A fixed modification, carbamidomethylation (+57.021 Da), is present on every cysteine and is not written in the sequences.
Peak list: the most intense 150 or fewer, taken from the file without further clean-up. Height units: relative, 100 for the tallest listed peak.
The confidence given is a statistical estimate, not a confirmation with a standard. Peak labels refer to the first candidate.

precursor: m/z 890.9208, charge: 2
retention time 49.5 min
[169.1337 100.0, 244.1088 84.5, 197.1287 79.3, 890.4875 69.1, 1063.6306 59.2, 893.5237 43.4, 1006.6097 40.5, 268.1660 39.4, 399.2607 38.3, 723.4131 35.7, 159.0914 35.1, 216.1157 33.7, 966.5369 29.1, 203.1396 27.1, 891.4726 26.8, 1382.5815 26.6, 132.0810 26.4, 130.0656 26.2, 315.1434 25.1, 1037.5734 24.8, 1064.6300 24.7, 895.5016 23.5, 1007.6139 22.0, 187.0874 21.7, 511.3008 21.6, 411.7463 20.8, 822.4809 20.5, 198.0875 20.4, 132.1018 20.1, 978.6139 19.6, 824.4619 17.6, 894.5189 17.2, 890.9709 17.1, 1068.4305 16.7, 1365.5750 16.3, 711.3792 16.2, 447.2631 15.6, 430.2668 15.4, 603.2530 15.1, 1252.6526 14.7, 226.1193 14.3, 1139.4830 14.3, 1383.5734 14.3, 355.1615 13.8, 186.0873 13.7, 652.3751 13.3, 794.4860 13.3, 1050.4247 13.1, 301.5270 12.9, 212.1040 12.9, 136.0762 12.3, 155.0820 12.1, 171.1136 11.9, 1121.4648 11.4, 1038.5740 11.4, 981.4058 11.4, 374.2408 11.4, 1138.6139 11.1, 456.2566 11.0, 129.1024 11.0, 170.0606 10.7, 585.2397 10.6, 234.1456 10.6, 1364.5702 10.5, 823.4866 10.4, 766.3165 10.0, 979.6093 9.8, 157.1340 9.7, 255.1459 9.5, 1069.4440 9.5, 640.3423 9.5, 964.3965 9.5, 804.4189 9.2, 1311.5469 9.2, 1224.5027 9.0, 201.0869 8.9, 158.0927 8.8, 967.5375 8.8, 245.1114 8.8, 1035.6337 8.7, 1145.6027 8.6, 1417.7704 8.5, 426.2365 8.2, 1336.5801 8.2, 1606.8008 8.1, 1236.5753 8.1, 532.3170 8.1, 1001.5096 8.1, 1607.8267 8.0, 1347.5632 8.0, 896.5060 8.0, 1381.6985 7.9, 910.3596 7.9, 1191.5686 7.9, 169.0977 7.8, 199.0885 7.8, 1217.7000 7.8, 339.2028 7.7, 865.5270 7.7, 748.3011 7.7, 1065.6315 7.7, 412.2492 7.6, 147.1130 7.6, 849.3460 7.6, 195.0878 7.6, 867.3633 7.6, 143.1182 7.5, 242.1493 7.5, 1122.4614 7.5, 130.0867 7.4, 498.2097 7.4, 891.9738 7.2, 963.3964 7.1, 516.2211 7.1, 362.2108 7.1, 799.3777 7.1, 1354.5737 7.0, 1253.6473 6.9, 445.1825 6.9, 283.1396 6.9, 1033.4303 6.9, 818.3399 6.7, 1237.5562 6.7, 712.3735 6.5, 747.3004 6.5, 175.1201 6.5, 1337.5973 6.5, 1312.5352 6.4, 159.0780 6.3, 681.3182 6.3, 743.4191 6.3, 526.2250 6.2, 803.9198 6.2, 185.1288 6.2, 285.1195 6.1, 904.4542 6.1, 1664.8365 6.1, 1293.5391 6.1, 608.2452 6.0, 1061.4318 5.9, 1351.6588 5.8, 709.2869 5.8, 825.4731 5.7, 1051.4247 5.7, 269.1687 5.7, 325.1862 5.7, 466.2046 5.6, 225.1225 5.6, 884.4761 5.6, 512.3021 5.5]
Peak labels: 132.1018 y1; 203.1396 y2; 399.2607 y4; 1001.5096 y10; 244.1088 b2; 315.1434 b3; 516.2211 b5; 867.3633 b8; 1061.4318 b10; 1224.5027 b11; 1311.5469 b12; 1382.5815 b13; 185.1288 y2-H2O; 498.2097 b5-H2O; 849.3460 b8-H2O; 1293.5391 b12-H2O; 1364.5702 b13-H2O; 216.1157 a2; 268.1660 int. APV; 339.2028 int. APVA; 445.1825 int. YSGH; 136.0762 imm. Y; 159.0914 imm. W; 245.1114 b2 isotope; 269.1687 int. APV isotope; 1365.5750 b13-H2O isotope; 1383.5734 b13 isotope
Interpretation: GWASNTYSGHYSAPVAL
Estimated probability: 0.99
Elemental formula: C81H113N21O25; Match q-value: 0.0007

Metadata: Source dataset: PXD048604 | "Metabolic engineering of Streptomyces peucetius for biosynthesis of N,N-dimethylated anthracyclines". Derived from Streptomyces peucetius subsp. caesius. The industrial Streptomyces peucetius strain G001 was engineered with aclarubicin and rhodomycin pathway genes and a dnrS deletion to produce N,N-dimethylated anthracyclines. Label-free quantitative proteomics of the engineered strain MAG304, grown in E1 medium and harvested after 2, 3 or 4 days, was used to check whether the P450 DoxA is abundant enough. Digestion of the proteins employed trypsin. Mass spectrometer: Q Exactive HF. Fragmentation method: HCD.